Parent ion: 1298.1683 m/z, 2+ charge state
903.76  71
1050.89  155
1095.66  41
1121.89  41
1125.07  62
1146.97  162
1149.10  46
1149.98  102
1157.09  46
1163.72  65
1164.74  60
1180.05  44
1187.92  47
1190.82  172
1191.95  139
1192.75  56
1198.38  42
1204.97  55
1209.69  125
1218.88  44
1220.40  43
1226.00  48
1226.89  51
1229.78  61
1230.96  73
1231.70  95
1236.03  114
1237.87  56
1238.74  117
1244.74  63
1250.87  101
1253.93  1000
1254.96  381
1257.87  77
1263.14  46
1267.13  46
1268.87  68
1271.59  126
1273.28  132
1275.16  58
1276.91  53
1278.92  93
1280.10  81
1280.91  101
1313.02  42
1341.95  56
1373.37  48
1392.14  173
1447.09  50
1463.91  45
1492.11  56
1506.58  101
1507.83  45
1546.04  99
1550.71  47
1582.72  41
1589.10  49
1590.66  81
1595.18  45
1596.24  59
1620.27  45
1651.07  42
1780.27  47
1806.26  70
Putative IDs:
  GVFPNGFAWEVLEVFSGPPTVAFK (good, 90%)
Calculated mass: 2594.3209 Da | Precursor mass error: +0.4 ppm | Intensity explained: 22% | Backbone bonds with an ion: 10 of 23 | Stretches of unproven order: G1-V2, P4-A8, E10-V11, G17-K24
Marked peaks:
903.76  71 [y9]
1050.89  155 [y10]
1095.66  41 [?]
1121.89  41 [?]
1125.07  62 [?]
1146.97  162 [y21(2+)]
1149.10  46 [?]
1149.98  102 [y11]
1157.09  46 [?]
1163.72  65 [?]
1164.74  60 [?]
1180.05  44 [?]
1187.92  47 [b11-NH3]
1190.82  172 [?]
1191.95  139 [?]
1192.75  56 [?]
1198.38  42 [?]
1204.97  55 [b11]
1209.69  125 [?]
1218.88  44 [?]
1220.40  43 [y22(2+)]
1226.00  48 [?]
1226.89  51 [?]
1229.78  61 [?]
1230.96  73 [?]
1231.70  95 [?]
1236.03  114 [?]
1237.87  56 [?]
1238.74  117 [?]
1244.74  63 [?]
1250.87  101 [?]
1253.93  1000 [?]
1254.96  381 [?]
1257.87  77 [?]
1263.14  46 [?]
1267.13  46 [?]
1268.87  68 [?]
1271.59  126 [?]
1273.28  132 [?]
1275.16  58 [?]
1276.91  53 [?]
1278.92  93 [y12]
1280.10  81 [y12 isotope]
1280.91  101 [?]
1313.02  42 [?]
1341.95  56 [?]
1373.37  48 [?]
1392.14  173 [y13]
1447.09  50 [b13]
1463.91  45 [?]
1492.11  56 [?]
1506.58  101 [?]
1507.83  45 [?]
1546.04  99 [b14]
1550.71  47 [?]
1582.72  41 [?]
1589.10  49 [?]
1590.66  81 [?]
1595.18  45 [?]
1596.24  59 [?]
1620.27  45 [y15]
1651.07  42 [?]
1780.27  47 [b16]
1806.26  70 [y16]

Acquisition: This sample is of Selaginella moellendorffii origin. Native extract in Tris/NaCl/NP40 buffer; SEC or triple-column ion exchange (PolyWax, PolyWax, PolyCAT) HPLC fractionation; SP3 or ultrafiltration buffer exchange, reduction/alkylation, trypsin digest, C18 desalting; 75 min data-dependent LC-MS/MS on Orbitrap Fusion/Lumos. The proteins were cleaved with trypsin. These spectra were measured on Orbitrap Fusion Lumos. MS2 resolution: low (0.5 m/z tolerance).